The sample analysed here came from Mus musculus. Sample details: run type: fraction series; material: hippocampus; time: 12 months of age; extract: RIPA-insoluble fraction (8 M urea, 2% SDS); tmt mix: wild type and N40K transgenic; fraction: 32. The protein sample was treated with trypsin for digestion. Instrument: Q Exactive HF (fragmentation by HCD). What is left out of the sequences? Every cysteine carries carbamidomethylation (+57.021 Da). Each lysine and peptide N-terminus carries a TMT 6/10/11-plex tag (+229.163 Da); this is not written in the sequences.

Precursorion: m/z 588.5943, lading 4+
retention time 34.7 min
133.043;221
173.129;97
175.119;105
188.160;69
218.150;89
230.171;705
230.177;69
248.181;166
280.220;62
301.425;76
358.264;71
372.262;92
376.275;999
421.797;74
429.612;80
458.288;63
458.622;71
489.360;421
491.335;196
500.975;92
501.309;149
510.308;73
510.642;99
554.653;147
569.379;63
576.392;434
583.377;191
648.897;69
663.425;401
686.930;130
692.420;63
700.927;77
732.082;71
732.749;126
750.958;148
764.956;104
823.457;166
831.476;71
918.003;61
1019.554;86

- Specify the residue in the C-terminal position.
  Lysine [K].

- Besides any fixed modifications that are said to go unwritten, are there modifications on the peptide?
  Nope.

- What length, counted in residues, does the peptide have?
  15 residues in total.

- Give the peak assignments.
  133.043 is imm. C(cam) | 230.171 is cleaved tag | 358.264 is y1-H2O | 372.262 is b3++ | 376.275 is y1 | 421.797 is b4++ | 489.360 is y2 | 491.335 is b5-NH3++ | 510.308 is b10+++ | 510.642 is b10+++ iso1 | 576.392 is y3 | 583.377 is b7-NH3++ | 648.897 is b8-NH3++ | 663.425 is y4 | 700.927 is b9++ | 764.956 is b10++ | 823.457 is y5

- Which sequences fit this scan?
  KGVVRPSMSQCSSLK (almost certain, 99%)

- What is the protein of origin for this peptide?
  IQ motif and SEC7 domain-containing protein 1 (Iqsec1, Q8R0S2), residues 878 to 892.